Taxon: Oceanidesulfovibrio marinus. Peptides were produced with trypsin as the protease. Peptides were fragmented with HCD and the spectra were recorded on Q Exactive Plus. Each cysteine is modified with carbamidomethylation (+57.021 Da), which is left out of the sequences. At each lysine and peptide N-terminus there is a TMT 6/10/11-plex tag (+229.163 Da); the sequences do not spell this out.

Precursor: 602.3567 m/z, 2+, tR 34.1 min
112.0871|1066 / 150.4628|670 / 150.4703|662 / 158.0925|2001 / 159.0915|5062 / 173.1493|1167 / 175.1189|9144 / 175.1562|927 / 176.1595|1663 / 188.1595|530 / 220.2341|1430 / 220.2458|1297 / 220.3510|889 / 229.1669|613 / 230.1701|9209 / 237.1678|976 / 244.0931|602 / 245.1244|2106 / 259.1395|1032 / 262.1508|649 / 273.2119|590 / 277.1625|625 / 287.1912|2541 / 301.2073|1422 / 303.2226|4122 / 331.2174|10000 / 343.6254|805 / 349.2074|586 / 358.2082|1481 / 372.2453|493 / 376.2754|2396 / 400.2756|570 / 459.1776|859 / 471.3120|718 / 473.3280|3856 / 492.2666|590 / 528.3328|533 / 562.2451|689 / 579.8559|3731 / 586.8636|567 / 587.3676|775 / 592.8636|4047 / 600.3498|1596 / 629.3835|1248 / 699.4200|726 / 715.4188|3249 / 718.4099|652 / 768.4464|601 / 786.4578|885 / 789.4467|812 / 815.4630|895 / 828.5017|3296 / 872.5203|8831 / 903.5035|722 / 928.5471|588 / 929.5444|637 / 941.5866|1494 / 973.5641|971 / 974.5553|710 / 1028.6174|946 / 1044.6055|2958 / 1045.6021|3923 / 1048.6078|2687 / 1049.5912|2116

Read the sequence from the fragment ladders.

Precursor at m/z 602.3567 and 2+, hence neutral mass 1202.699 Da.

b ions in order from the N-terminus, measured from a proton (1.007):
b1 301.2073: +300.2000 = A with the terminal +229.16
b2 400.2756: +99.0683 = V
b3 528.3328: +128.0572 = Q
b4 629.3835: +101.0507 = T
b5 815.4630: +186.0795 = W
b6 928.5471: +113.0841 = L/I
What remains between the final b ion and the whole peptide (MH+, less water)? 257.15 = possibly R + T (order not shown)

These steps get as far as AVQTWL[257.15 Da], leaving the gaps open. L = Leu or Ile.

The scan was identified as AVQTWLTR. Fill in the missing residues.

- TR: calculated 257.149, observed 257.15
Whole peptide: calculated 1202.697 Da, measured 1202.699.

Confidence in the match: 0.99
Annotated peaks: cleaved tag 230.1701, y_1 175.1189, imm. W 159.0915, y_1-NH3 158.0925, b_1 301.2073, b_4 629.3835, imm. R-NH3 112.0871, y_2-NH3 259.1395, b_5 815.4630, y_7 903.5035, b_6 isotope 929.5444, a_1 273.2119, b_6 928.5471, b_2 400.2756, b_3 528.3328
Another precursor seems to contribute: TPSSLLLSR/2 at m/z 601.87, with y_2 262.1508, b_5 715.4188, b_6 828.5017, y_8 872.5203, b_7 941.5866, b_8 1028.6174